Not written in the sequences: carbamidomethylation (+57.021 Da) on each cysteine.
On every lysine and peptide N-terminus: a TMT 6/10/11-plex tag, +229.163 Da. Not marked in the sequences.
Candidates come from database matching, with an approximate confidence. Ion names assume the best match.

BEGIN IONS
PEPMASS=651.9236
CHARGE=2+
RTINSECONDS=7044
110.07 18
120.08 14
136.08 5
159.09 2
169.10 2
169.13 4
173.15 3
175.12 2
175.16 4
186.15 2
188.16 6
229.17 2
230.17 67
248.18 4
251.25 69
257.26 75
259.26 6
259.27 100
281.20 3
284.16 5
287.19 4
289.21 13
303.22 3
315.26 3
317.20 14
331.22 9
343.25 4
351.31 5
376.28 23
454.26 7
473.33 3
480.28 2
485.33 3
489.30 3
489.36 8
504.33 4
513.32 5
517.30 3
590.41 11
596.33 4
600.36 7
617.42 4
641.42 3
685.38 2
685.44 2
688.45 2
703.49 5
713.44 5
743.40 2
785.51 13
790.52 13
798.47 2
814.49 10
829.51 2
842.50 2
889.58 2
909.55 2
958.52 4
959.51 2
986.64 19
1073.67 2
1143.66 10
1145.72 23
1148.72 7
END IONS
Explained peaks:
230.17 → tag ion
284.16 → internal PVS
289.21 → a1
317.20 → b1
376.28 → y1
485.33 → a3
489.36 → y2
513.32 → b3
590.41 → y3
600.36 → b4
685.44 → a5
703.49 → y4
713.44 → b5
790.52 → y5
814.49 → b6
889.58 → y6
909.55 → b7-H2O
986.64 → y7
Best hit: SPVSLTIK
Posterior probability: 99%
Calculated mass: 1301.8324 Da | Precursor mass error: +0.2 ppm | Matched intensity: 32% | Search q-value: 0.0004 | Taxon: Mytilus galloprovincialis | Measured neutral mass: 1301.833 Da

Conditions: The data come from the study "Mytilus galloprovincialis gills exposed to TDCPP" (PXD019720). Organism(s): Mytilus galloprovincialis. Conditions of this sample: run type: fraction series; material: gills; mixed conditions: control, solvent control (acetone) and TDCPP 10 µg/L at 7 and 28 days; extract: high pH reversed-phase peptide fraction; fraction: fraction 7. Digestion: trypsin. Which instrument? LTQ Orbitrap Elite.